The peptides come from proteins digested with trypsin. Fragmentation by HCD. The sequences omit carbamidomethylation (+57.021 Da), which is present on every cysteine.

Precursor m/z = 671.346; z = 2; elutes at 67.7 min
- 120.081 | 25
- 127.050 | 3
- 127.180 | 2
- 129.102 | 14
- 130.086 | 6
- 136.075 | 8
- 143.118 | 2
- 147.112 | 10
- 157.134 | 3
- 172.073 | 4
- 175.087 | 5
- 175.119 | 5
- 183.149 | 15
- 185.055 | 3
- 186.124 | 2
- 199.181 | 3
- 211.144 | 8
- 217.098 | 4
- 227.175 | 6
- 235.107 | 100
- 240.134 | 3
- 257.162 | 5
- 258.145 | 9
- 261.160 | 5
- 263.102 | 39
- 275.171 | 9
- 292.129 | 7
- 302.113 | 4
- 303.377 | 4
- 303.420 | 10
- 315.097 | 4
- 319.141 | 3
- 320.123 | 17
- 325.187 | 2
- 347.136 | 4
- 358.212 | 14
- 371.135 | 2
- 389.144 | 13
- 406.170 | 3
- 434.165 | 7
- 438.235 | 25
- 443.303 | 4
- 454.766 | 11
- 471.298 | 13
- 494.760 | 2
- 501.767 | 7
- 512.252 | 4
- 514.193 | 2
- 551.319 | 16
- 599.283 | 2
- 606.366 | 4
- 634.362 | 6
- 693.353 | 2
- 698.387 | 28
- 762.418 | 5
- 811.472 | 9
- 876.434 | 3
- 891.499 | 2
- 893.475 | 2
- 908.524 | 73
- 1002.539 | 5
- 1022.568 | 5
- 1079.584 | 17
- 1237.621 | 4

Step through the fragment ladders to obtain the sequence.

The neutral mass calculated from the precursor m/z 671.346 and charge 2+ is 1340.677 Da.

Reading the y ions from the C-terminus, with water plus a proton (19.018) as the start:
y1 147.112: +128.094 = K
y2 275.171: +128.059 = Q
y3 438.235: +163.064 = Y
y4 551.319: +113.084 = L/I
y5 698.387: +147.068 = F
y6 811.472: +113.085 = L/I
y7 908.524: +97.052 = P
y8 1022.568: +114.044 = N
y9 1079.584: +57.016 = G
MH+ - last y ion: 262.10 = possibly D + F, or M + M

With a proton (1.007) as the starting point, the b ladder from the N-terminus reads:
b2 263.102: +262.095 = possibly D + F, or M + M
b3 320.123: +57.021 = G
b4 434.165: +114.042 = N

From these steps alone: <262.095>GNPLFLYQK. Leu and Ile weigh the same, so both are written L.

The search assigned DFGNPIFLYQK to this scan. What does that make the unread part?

262.095 = DF (calculated 262.095)
Whole peptide: calculated 1340.676 Da, measured 1340.677.

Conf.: very high, 99%
Peak assignments: 235.11 = a2 | 908.52 = y7 | 263.10 = b2 | 698.39 = y5 | 438.24 = y3 | 120.08 = Imm-F | 1079.58 = y9 | 320.12 = b3 | 551.32 = y4 | 183.15 = internal PI-CO | 358.21 = internal PIF | 129.10 = y1-H2O | 471.30 = internal PIFL | 454.77 = y7++ | 147.11 = y1 | 811.47 = y6 | 258.15 = y2-NH3 | 275.17 = y2 | 211.14 = internal PI | 136.08 = Imm-Y | 434.17 = b4 | 292.13 = a3 | 634.36 = internal PIFLY | 130.09 = y1-NH3 | 257.16 = y2-H2O | 261.16 = internal IF | 762.42 = internal PIFLYQ | 1022.57 = y8 | 172.07 = internal GN | 302.11 = b3-H2O | 319.14 = internal FGN | 406.17 = a4 | 891.50 = y7-NH3 | 514.19 = b5-NH3 | 325.19 = internal NPI